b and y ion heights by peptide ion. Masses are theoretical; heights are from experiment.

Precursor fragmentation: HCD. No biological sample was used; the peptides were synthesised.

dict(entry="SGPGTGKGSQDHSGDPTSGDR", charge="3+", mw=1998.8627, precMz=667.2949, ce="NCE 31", peakList=[(145.061,273,"b2"),(175.119,1339,"y1"),(242.114,218,"b3"),(299.135,564,"b4"),(316.654,335,"y6++"),(347.167,122,"y3"),(400.183,545,"b5"),(434.199,233,"y4"),(514.723,1779,"y10++"),(535.247,152,"y5"),(555.252,2327,"b12++"),(572.237,324,"y11++"),(585.299,310,"b7"),(598.768,1968,"b13++"),(627.279,687,"b14++"),(632.300,10000,"y6"),(642.321,138,"b8"),(679.782,258,"y13++"),(684.792,7762,"b15++"),(708.293,1759,"y14++"),(747.327,492,"y7"),(772.340,462,"y15++"),(800.851,3077,"y16++"),(804.348,2232,"y8"),(851.375,1048,"y17++"),(857.411,231,"b10"),(879.885,1254,"y18++"),(891.380,3009,"y9"),(913.383,767,"b20++"),(928.412,613,"y19++"),(972.438,1358,"b11"),(1028.439,225,"y10"),(1368.578,138,"b15")])

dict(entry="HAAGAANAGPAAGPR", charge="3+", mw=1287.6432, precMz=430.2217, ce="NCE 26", peakList=[(175.119,178,"y1"),(209.103,782,"b2"),(240.122,1635,"b6++"),(272.172,249,"y2"),(280.140,253,"b3"),(284.664,6914,"y6++"),(297.143,1920,"b7++"),(313.174,784,"y7++"),(329.193,2491,"y3"),(332.662,2159,"b8++"),(337.162,350,"b4"),(348.693,68,"y8++"),(361.172,599,"b9++"),(400.230,3904,"y4"),(408.199,3633,"b5"),(409.699,223,"b10++"),(471.267,3838,"y5"),(479.236,3628,"b6"),(568.320,10000,"y6"),(593.279,7085,"b7"),(625.342,5444,"y7"),(664.316,865,"b8"),(696.379,1443,"y8"),(721.338,2256,"b9"),(810.422,158,"y9"),(889.427,64,"b11")])

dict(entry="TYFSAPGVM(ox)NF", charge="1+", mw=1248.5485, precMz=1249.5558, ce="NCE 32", peakList=[(166.086,112,"y1"),(265.118,854,"b2"),(280.129,236,"y2"),(412.187,241,"b3"),(427.165,1324,"y3"),(499.219,193,"b4"),(526.233,224,"y4"),(570.256,194,"b5"),(583.254,183,"y5"),(680.307,10000,"y6"),(751.344,877,"y7"),(823.398,189,"b8")])

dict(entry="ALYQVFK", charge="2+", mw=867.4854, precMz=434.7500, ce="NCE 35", peakList=[(147.113,3843,"y1"),(185.128,3464,"b2"),(261.158,10000,"y4++"),(294.181,6445,"y2"),(342.689,443,"y5++"),(393.250,4792,"y3"),(521.308,1799,"y4"),(684.372,9946,"y5"),(797.456,1140,"y6")])

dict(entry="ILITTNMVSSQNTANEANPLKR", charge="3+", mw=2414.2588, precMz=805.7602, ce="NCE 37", peakList=[(175.119,3982,"y1"),(227.175,10000,"b2"),(303.214,891,"y2"),(340.259,493,"b3"),(416.298,440,"y3"),(441.307,316,"b4"),(471.262,184,"y8++"),(506.780,138,"y9++"),(513.351,4368,"y4"),(614.326,202,"y11++"),(627.394,1732,"y5"),(698.431,2705,"y6"),(721.871,435,"y13++"),(765.387,1149,"y14++"),(814.921,480,"y15++"),(827.473,1392,"y7"),(880.441,148,"y16++"),(937.463,314,"y17++"),(941.516,3000,"y8"),(1012.553,2681,"y9"),(1038.511,235,"y19++"),(1113.601,1925,"y10"),(1227.644,1965,"y11"),(1355.703,974,"y12"),(1442.735,1431,"y13"),(1529.767,3411,"y14"),(1628.835,758,"y15")])

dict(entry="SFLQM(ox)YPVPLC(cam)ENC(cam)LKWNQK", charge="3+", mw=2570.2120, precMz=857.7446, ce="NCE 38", peakList=[(147.113,3071,"y1"),(235.108,10000,"b2"),(275.171,1517,"y2"),(348.192,2900,"b3"),(389.214,4475,"y3"),(476.250,671,"b4"),(575.294,4854,"y4"),(690.313,2290,"y10++"),(703.389,2830,"y5"),(746.855,1516,"y11++"),(795.382,7588,"y12++"),(816.473,630,"y6"),(976.503,1573,"y7"),(1090.546,1866,"y8"),(1219.589,1506,"y9"),(1379.620,840,"y10"),(1589.756,2412,"y12")])

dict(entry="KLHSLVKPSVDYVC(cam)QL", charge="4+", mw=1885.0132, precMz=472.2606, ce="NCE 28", peakList=[(132.102,2847,"y1"),(242.186,266,"b2"),(260.160,405,"y2"),(379.245,389,"b3"),(402.240,525,"b11+++"),(403.766,131,"b7++"),(420.191,151,"y3"),(456.594,1714,"b12+++"),(489.617,586,"b13+++"),(545.343,363,"b10++"),(579.361,272,"b5"),(602.856,3872,"b11++"),(678.430,1426,"b6"),(684.388,10000,"b12++"),(733.922,5425,"b13++"),(806.525,149,"b7"),(813.937,570,"b14++")])

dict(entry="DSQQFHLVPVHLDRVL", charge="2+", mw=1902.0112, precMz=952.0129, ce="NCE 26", peakList=[(387.271,1309,"y3"),(459.183,639,"b4"),(502.298,375,"y4"),(606.252,616,"b5"),(615.382,668,"y5"),(649.391,766,"y11++"),(722.925,500,"y12++"),(743.311,1898,"b6"),(752.441,841,"y6"),(786.954,368,"y13++"),(836.931,872,"b14++"),(851.510,278,"y7"),(856.395,3135,"b7"),(886.466,1276,"b15++"),(894.499,2561,"y15++"),(948.562,10000,"y8"),(955.463,5688,"b8"),(1047.631,2876,"y9"),(1151.584,577,"b10"),(1160.715,1667,"y10"),(1297.774,1593,"y11"),(1401.727,360,"b12"),(1444.842,533,"y12")])